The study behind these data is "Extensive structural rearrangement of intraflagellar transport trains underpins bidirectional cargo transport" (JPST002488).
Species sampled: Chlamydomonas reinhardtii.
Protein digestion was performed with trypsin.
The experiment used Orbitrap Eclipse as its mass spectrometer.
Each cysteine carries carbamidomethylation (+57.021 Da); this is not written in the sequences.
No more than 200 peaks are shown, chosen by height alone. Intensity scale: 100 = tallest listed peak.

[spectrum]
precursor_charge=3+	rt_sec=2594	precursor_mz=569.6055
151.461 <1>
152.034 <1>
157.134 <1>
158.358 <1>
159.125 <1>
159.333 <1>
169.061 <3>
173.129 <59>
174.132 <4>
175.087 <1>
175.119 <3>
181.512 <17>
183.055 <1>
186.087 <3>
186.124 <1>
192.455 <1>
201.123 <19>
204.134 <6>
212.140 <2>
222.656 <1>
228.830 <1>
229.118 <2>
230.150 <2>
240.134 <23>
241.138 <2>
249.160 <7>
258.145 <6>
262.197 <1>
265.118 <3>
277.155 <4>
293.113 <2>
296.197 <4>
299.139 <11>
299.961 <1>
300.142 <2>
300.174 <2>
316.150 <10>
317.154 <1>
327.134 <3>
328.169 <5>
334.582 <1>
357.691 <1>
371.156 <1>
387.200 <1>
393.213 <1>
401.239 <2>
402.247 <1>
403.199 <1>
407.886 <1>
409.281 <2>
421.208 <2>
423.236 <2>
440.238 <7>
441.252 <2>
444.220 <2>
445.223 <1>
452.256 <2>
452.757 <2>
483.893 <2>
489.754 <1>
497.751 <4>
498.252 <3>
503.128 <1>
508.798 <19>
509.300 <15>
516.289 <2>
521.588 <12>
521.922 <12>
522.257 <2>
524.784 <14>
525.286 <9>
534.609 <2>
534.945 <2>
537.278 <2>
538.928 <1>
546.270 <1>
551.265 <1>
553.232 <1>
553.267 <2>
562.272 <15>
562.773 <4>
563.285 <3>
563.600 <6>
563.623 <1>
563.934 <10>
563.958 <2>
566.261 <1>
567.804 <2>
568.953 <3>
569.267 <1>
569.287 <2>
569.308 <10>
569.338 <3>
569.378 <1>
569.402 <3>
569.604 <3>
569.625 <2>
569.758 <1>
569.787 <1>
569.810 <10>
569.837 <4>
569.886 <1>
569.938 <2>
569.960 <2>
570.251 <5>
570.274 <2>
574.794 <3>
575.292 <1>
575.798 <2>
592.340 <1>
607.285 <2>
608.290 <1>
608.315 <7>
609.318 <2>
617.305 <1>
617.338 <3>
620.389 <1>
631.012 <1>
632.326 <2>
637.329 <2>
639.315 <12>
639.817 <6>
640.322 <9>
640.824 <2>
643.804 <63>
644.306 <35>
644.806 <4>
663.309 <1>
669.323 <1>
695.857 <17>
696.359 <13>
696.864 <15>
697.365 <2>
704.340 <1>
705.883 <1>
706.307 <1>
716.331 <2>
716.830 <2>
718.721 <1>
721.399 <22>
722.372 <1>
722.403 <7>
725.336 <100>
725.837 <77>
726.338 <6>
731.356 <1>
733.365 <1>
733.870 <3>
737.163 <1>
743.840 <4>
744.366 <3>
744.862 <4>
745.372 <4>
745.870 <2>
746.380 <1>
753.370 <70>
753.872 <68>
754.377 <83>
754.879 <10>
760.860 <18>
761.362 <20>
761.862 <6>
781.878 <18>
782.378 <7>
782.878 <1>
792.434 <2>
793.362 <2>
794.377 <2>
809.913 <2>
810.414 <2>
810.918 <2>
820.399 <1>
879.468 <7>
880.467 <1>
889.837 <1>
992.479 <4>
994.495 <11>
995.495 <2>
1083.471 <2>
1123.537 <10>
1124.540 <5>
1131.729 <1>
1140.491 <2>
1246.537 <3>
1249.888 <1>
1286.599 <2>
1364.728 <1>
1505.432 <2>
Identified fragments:
725.336,y12²⁺
725.837,y12²⁺+i
643.804,y11²⁺
644.306,y11²⁺+i
240.134,b3-H2O
781.878,y13²⁺
562.272,y10²⁺
521.922,y13³⁺+i
521.588,y13³⁺
994.495,y9
1123.537,y10
563.934,parent-NH3³⁺
782.378,y13²⁺+i
440.238,y8²⁺
879.468,y8
726.338,y12²⁺+2i
204.134,y2
258.145,b3
563.600,parent-H2O³⁺
1124.540,y10+i
562.773,y10²⁺+i
644.806,y11²⁺+2i
497.751,y9²⁺
498.252,y9²⁺+i
569.604,parent³⁺
1286.599,y11
995.495,y9+i
792.434,y7
716.830,y12-H2O²⁺+i
553.267,y10-H2O²⁺
230.150,a3
421.208,b4
522.257,y13³⁺+2i
716.331,y12-H2O²⁺
483.893,y12³⁺
241.138,b3-H2O+i
880.467,y8+i
620.389,y5
186.124,y2-H2O
393.213,a4
782.878,y13²⁺+2i
403.199,b4-H2O
566.261,b5-H2O
Possible identities: {"GSIYYEDSGDRFIGK": "high"}
PTMs: none; Molecular formula: C76H111N19O26; Monoisotopic mass: 1705.7948 Da; Matched intensity: 38%; Cleavages seen: 9 of 14; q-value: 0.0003; Source protein: C-type lectin domain-containing protein (CHLRE_12g552300v5, A0A2K3D619); Species: Chlamydomonas reinhardtii; Order taken from the database: G1-S2, G9-D10, R11-I13, G14-K15